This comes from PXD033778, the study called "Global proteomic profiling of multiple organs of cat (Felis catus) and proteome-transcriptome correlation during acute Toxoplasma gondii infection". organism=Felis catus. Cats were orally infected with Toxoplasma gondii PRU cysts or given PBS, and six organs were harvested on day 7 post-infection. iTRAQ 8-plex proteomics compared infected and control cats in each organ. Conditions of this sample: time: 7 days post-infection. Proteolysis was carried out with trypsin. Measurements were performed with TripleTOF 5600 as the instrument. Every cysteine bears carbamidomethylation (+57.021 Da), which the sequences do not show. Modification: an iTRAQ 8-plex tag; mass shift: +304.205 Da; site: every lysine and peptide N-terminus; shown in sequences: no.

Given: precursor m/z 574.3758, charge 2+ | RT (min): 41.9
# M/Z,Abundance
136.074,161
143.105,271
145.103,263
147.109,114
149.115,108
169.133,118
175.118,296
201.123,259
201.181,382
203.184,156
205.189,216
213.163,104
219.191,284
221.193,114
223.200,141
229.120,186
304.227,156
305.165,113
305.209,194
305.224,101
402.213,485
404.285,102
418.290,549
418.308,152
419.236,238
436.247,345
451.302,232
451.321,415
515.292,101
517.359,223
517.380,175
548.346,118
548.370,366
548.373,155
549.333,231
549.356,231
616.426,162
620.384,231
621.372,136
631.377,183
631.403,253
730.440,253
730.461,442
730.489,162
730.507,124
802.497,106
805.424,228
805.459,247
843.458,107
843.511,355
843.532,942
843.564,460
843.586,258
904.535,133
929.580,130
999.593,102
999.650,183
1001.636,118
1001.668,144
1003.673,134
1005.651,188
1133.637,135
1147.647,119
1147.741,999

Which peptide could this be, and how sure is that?
* LVVLPFR (prob. 95%)

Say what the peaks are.
175.12: y(1)+, 305.17: y(2)-NH3+, 305.21: intact tag, 402.21: y(3)-NH3+, 418.29: b(1)+, 419.24: y(3)+, 515.29: y(4)-NH3+, 517.36: b(2)+, 616.43: b(3)+, 631.40: y(5)+, 730.46: y(6)+, 1147.74: precursor+

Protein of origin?
Cleavage and polyadenylation specific factor 1 (CPSF1, A0ABI7VTB7), residues 162 to 168.

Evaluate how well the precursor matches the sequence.
Theoretical m/z = 574.3789, thus error = -5.3 ppm.

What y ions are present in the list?
y1, y3, y5 and y6.

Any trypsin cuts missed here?
Count: 0.